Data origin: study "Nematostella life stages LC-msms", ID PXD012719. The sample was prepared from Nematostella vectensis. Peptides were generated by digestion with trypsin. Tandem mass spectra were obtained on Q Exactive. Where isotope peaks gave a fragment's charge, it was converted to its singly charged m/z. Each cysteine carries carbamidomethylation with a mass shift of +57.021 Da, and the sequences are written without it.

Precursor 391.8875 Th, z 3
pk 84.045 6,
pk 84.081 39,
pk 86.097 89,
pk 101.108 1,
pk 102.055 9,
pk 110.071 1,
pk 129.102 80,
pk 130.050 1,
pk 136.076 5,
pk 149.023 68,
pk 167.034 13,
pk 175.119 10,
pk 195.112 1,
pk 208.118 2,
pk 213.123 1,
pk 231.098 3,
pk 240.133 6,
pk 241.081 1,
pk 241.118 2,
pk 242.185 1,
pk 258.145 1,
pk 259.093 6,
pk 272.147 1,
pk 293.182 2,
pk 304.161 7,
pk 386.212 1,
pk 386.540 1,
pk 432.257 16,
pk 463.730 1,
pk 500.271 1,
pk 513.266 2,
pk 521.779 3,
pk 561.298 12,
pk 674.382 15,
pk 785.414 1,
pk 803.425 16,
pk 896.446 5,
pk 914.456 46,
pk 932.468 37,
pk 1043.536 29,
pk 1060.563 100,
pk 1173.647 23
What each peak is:
mz,ion
1060.563,y8+
86.097,immonium L/I
914.456,y7-H2O+
84.081,immonium K-NH3
932.468,y7+
1043.536,y8-NH3+
1173.647,prec+
803.425,y6+
432.257,y3+
674.382,y5+
561.298,y4+
175.119,y1+
102.055,immonium E
304.161,y2+
84.045,immonium E-H2O
240.133,int. KE-H2O
259.093,int. EE
521.779,y8-H2O++
231.098,int. EE-CO
208.118,y3-NH3++
101.108,immonium K
386.212,prec-NH3+++
241.081,int. EE-H2O
500.271,b4+
258.145,int. KE
785.414,y6-H2O+
272.147,y4-H2O++
242.185,b2+
Suggested sequence: IKEELEKER - 0.99
Mods: none | Chemical formula: C50H88N14O18 | Calculated mass: 1172.6401 Da | Share of listed intensity explained: 72% | Backbone bonds with an ion: 8 of 8 | From protein: FERM domain-containing protein (NEMVEDRAFT_v1g247943, A7SXF9) | Position in protein: 366-374 | Species: Nematostella vectensis | Measured neutral mass: 1172.641 Da